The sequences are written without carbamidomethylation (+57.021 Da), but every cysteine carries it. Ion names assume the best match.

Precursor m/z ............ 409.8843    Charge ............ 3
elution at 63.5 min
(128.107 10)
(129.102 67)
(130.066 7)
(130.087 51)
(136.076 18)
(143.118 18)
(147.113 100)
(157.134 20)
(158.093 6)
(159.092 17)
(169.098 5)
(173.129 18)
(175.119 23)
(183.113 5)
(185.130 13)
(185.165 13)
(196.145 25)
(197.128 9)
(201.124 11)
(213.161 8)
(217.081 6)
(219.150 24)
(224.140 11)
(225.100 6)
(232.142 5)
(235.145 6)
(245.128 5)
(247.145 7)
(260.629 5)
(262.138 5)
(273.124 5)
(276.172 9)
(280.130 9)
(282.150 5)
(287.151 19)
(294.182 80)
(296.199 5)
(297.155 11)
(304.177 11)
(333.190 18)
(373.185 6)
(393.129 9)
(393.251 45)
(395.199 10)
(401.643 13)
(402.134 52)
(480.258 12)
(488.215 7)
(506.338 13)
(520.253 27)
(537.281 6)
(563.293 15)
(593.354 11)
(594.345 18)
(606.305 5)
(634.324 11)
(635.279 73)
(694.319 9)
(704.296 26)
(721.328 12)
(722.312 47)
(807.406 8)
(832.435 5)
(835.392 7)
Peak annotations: 147.113 is y1, 294.182 is y2, 393.251 is y3, 197.128 is y3++, 506.338 is y4, 304.177 is b2, 520.253 is b4, 260.629 is b4++, 635.279 is b5, 722.312 is b6, 835.392 is b7, 129.102 is y1-H2O, 130.087 is y1-NH3, 276.172 is y2-H2O, 287.151 is b2-NH3, 704.296 is b6-H2O, 694.319 is a6, 807.406 is a7, 173.129 is int SL-CO, 183.113 is int SL-H2O, 185.165 is int LV-CO, 201.124 is int SL, 213.161 is int LV, 217.081 is int TD, 219.150 is int VF-CO, 247.145 is int VF, 373.185 is int RTD, 488.215 is int RTDD
Call: FRTDDSLVFK, 0.99
Modified residues: none
Formula: C56H86N14O17
Calculated monoisotopic mass: 1226.6295 Da
Explained intensity: 62%
Backbone bonds with an ion: 7 of 9

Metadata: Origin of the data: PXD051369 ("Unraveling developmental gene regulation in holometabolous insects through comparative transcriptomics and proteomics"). The sample was obtained from Bombyx mori. Recorded for this sample: material: whole animal; time: pupa, day 3 post-pupation; stage: pupa. Protease used: trypsin. Mass spectrometer: Orbitrap Exploris 480. Fragmentation method: HCD.